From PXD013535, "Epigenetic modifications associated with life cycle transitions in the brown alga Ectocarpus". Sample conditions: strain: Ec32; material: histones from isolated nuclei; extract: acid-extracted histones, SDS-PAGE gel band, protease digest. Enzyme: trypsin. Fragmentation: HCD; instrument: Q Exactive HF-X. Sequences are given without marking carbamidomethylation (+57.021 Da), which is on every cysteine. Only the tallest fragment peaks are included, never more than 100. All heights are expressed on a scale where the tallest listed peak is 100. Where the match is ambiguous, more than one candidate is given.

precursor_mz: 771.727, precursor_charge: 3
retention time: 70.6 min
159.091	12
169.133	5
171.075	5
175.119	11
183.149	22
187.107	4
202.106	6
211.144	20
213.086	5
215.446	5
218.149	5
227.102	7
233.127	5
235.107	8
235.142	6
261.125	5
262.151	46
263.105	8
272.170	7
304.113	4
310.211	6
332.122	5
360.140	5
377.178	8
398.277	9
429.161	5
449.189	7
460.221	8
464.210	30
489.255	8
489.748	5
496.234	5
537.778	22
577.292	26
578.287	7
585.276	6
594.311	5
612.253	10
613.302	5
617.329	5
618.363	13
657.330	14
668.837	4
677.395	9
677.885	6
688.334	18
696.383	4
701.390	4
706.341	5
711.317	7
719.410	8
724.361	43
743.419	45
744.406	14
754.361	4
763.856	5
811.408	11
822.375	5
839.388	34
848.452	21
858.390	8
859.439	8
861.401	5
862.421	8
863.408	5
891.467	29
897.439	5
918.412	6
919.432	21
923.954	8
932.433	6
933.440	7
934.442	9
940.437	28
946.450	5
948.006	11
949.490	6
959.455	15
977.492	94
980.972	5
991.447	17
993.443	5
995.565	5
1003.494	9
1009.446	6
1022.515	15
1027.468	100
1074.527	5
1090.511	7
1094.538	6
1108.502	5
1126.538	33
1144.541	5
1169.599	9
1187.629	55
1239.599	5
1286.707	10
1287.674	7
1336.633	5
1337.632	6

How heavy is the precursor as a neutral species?
With 1.00728 as the proton mass, (m/z − 1.00728) × 3 = 2312.159 Da.

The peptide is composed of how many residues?
It contains 21 residues.

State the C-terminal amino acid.
The residue is arginine (R).

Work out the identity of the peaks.
175.119: y1
262.151: y2
377.178: y3
464.210: y4
577.292: y5
724.361: y6
839.388: y7
940.437: y8
1027.468: y9
1126.538: y10
668.837: y12++
398.277: b4
618.363: b6
719.410: b7
848.452: b8
977.492: b9
489.255: b9++
537.778: b10++
1187.629: b11
594.311: b11++
1286.707: b12
1009.446: y9-H2O
701.390: b7-H2O
183.149: PL-CO internal
187.107: VS internal
211.144: PL internal
227.102: EP internal
235.107: DF-CO internal
263.105: DF internal
304.113: STD internal
310.211: PLV internal
360.140: TEE internal

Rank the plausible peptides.
KGVIGYTEEPLVSTDFISDSR (confidence 99%)

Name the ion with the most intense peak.
At m/z 1027.468: y9, corresponding to the last 9 residues (STDFISDSR), charge 1+.

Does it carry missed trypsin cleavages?
1; cleavage was missed after K1.

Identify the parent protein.
Glyceraldehyde-3-phosphate dehydrogenase (GAP, D7FSU9), residues 314 to 334.

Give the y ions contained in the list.
y1, y2, y3, y4, y5, y6, y7, y8, y9, y10 and y12.